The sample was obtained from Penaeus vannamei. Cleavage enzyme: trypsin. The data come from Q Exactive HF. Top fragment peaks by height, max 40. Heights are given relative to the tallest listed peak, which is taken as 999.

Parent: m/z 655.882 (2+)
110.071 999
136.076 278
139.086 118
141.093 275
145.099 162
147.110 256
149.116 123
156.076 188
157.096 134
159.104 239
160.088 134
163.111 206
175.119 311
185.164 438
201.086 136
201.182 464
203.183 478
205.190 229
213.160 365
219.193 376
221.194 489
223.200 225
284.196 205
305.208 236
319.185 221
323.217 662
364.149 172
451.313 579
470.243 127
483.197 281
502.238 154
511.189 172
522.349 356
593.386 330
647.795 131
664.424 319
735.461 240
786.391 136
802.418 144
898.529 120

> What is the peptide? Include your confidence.
VIAEYAAAAK(itraq8) [0.99]

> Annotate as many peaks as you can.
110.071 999 ?
136.076 278 Imm-Y
139.086 118 ?
141.093 275 ?
145.099 162 ?
147.110 256 ?
149.116 123 ?
156.076 188 ?
157.096 134 ?
159.104 239 ?
160.088 134 ?
163.111 206 ?
175.119 311 ?
185.164 438 a2+
201.086 136 ?
201.182 464 ?
203.183 478 ?
205.190 229 ?
213.160 365 b2+
219.193 376 ?
221.194 489 ?
223.200 225 ?
284.196 205 b3+
305.208 236 whole tag
319.185 221 ?
323.217 662 ?
364.149 172 int. AEY
451.313 579 y1+
470.243 127 ?
483.197 281 ?
502.238 154 ?
511.189 172 ?
522.349 356 y2+
593.386 330 y3+
647.795 131 ?
664.424 319 y4+
735.461 240 y5+
786.391 136 ?
802.418 144 ?
898.529 120 y6+

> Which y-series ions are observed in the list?
y1, y2, y3, y4, y5 and y6.

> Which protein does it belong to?
Putative vanin-like protein 1 (C7M84_010295, A0A3R7Q8P6), residues 80 to 89.

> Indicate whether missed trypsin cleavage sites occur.
None.